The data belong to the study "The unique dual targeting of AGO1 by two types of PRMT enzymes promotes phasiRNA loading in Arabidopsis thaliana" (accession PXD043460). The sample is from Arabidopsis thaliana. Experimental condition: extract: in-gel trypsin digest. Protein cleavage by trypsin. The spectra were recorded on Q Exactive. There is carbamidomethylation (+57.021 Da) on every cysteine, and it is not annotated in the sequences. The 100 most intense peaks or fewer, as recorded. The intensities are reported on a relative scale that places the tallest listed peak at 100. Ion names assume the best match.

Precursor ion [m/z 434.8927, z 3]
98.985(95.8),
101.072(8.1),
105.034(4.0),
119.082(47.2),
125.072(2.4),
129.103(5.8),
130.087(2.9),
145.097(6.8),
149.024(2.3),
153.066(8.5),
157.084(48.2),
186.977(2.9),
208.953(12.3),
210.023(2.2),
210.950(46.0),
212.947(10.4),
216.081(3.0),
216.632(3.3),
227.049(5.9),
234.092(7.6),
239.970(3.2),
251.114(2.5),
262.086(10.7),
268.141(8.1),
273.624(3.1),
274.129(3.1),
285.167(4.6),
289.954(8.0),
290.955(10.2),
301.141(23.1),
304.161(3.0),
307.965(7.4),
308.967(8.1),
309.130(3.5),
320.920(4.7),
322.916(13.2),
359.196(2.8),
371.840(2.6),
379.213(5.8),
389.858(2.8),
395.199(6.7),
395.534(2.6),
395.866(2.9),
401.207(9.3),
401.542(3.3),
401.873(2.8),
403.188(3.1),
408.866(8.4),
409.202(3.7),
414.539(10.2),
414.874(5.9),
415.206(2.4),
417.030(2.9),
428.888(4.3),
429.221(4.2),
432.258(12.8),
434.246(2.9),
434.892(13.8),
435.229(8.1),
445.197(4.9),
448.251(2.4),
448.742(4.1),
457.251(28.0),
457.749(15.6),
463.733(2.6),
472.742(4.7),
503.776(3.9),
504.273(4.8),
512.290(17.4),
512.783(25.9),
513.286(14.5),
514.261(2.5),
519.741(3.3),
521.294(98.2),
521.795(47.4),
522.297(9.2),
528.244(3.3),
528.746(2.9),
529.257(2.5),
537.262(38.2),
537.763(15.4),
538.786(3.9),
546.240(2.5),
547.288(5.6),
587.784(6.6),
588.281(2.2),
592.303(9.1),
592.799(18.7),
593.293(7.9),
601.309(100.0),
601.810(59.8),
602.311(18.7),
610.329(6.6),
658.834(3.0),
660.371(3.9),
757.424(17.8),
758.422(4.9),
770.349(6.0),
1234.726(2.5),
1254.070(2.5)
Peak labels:
432.258 y3
216.632 y3(2+)
547.288 y4
660.371 y5
757.424 y6
379.213 y6(2+)
521.294 y8(2+)
601.309 y9(2+)
401.207 y9(3+)
262.086 b2
546.240 b4
273.624 b4(2+)
514.261 b8(2+)
129.103 y1-H2O
130.087 y1-NH3
448.251 y7-H2O(2+)
512.290 y8-H2O(2+)
512.783 y8-NH3(2+)
592.303 y9-H2O(2+)
592.799 y9-NH3(2+)
528.244 b4-H2O
234.092 a2
428.888 precursor-H2O(3+)
434.892 precursor(3+)
445.197 internal-CQR
101.072 imm(Q)
401.542 y9(3+)+i
401.873 y9(3+)+2i
429.221 precursor-H2O(3+)+i
435.229 precursor(3+)+i
513.286 y8-NH3(2+)+i
521.795 y8(2+)+i
522.297 y8(2+)+2i
601.810 y9(2+)+i
602.311 y9(2+)+2i
758.422 y6+i
Candidate: TCQRPIDREK
Estimated confidence: confident
Explained intensity: 48%; Bonds covered: 7 of 9; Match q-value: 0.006; Observed mass: 1301.656 Da; Order not shown by the fragments: Q3-R4, E9-K10